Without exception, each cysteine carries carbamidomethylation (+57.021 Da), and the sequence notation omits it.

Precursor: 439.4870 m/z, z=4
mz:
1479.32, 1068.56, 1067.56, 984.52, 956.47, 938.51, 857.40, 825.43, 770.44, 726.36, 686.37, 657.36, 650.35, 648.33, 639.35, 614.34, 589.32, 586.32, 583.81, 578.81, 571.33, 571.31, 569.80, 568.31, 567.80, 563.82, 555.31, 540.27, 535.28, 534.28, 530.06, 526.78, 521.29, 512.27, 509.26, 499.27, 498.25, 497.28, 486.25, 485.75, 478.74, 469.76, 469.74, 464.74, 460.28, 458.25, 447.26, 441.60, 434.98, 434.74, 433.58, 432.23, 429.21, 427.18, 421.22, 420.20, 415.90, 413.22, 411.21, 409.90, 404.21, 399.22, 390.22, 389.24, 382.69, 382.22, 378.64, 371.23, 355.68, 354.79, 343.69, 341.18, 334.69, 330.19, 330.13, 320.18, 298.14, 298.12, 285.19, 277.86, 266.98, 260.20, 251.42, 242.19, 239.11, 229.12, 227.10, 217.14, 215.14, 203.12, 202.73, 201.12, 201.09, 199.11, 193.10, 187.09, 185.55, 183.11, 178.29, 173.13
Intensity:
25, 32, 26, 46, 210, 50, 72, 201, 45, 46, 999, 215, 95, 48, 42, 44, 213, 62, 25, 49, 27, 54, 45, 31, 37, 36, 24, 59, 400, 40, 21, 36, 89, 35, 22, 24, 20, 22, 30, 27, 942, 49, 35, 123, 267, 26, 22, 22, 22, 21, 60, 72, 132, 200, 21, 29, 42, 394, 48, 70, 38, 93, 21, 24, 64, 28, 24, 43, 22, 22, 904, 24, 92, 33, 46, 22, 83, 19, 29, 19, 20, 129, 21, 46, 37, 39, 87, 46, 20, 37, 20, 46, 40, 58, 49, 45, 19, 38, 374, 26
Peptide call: MKHTVEVMIPEAEIK (99%)
Elemental formula: C77H131N19O23S2; Explained intensity: 65%; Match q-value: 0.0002; Neutral mass: 1753.919 Da; Order not shown by the fragments: M1-K2, H3-T4, V5-E6, I14-K15
Interpreted peaks: 173.13: int(TV-CO), 183.11: int(TV-H2O), 199.11: int(PE-CO), 201.09: int(EA), 201.12: int(TV), 227.10: int(PE), 229.12: int(VE), 239.11: int(HT), 242.19: y2-H2O, 260.20: y2, 298.14: int(PEA), 330.13: int(EAE), 334.69: y6-H2O++, 343.69: y6++, 371.23: y3-H2O, 389.24: y3, 404.21: b7-H2O++, 413.22: b7++, 427.18: int(PEAE), 434.98: p-H2O++++, 460.28: y4, 469.74: b8-H2O++, 478.74: b8++, 498.25: b4, 499.27: y13+++, 535.28: b9++, 540.27: int(PEAEI), 571.31: y5-H2O, 583.81: b10++, 589.32: y5, 648.33: b11++, 686.37: y6, 726.36: b6, 825.43: b7, 956.47: b8

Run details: Material from Escherichia coli was analysed. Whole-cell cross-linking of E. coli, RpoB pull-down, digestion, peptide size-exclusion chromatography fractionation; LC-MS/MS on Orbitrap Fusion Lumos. The sample: fraction: peptide SEC fraction 9. Digestion enzyme: trypsin. How were the spectra acquired? On Orbitrap Fusion Lumos, using HCD.